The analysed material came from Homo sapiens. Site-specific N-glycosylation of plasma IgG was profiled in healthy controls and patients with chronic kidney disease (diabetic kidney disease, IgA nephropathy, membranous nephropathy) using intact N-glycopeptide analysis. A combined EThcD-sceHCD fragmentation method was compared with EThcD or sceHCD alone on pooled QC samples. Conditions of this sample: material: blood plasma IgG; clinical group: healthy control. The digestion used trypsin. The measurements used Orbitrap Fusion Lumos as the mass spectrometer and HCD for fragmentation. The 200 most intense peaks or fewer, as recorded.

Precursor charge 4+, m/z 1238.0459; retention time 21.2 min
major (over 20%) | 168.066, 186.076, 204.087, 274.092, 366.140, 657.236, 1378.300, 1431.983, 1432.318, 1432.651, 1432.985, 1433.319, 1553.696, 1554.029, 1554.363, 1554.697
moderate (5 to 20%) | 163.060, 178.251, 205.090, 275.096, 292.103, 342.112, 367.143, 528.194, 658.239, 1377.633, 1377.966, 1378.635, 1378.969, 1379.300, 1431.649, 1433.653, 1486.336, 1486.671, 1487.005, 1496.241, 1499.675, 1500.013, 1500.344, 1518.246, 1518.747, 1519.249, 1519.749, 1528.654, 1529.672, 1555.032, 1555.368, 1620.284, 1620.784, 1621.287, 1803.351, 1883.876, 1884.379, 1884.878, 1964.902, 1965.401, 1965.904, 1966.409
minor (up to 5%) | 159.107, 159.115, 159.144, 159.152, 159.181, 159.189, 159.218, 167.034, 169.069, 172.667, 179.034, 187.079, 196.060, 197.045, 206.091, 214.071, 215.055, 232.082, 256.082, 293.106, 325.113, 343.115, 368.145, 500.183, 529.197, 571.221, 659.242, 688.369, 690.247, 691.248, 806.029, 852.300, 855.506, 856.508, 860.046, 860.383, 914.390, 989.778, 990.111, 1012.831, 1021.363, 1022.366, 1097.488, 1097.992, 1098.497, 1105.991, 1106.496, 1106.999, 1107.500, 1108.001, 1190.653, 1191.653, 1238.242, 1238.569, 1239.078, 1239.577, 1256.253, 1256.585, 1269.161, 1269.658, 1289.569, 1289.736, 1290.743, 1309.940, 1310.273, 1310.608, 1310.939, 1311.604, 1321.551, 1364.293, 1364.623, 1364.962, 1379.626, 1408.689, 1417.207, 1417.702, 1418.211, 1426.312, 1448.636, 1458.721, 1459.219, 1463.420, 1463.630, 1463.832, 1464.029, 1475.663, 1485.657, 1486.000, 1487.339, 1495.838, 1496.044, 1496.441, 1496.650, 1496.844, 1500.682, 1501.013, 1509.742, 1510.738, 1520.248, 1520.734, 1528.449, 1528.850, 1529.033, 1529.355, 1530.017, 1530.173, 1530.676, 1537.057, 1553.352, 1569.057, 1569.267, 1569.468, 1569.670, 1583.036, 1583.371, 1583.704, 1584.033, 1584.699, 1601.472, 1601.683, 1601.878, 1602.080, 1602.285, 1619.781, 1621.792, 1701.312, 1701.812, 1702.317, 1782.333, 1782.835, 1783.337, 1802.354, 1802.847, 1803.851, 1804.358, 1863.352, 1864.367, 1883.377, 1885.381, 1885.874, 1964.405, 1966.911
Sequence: TIDRLAGKPTHVN(+2116.76)VSVVMAEVDGTC(+57.02)Y (0.90)
Chemical formula: C202H330N40O98S2 | Theoretical neutral mass: 4948.1510 Da | Precursor error: +0.7 ppm | Explained intensity: 34% | Backbone bonds with an ion: 4 of 25 | From protein: Isoform 1 of Immunoglobulin heavy constant alpha 1 (IGHA1, P01876-1) | Protein positions: 328-353 | Organism: Homo sapiens
Peak labels: 168.066 -> HexNAc-2H2O, 169.069 -> HexNAc-2H2O 13C, 186.076 -> HexNAc-H2O, 187.079 -> HexNAc-H2O 13C, 204.087 -> HexNAc, 205.090 -> HexNAc 13C, 206.091 -> HexNAc 13C2, 274.092 -> NeuAc-H2O, 275.096 -> NeuAc-H2O 13C, 292.103 -> NeuAc, 293.106 -> NeuAc 13C, 342.112 -> y(2), 343.115 -> y(2) 13C, 366.140 -> HexHexNAc, 367.143 -> HexHexNAc 13C, 368.145 -> HexHexNAc 13C2, 500.183 -> y(4), 528.194 -> Hex2HexNAc, 529.197 -> Hex2HexNAc 13C, 657.236 -> HexHexNAcNeuAc, 658.239 -> HexHexNAcNeuAc 13C, 659.242 -> HexHexNAcNeuAc 13C2, 855.506 -> b(8), 856.508 -> b(8) 13C, 1289.736 -> b(12), 1290.743 -> b(12) 13C, 1518.246 -> Y1++, 1518.747 -> Y1++ 13C, 1519.249 -> Y1++ 13C2, 1519.749 -> Y1++ 13C3, 1619.781 -> Y2++, 1620.284 -> Y2++ 13C, 1620.784 -> Y2++ 13C2, 1621.287 -> Y2++ 13C3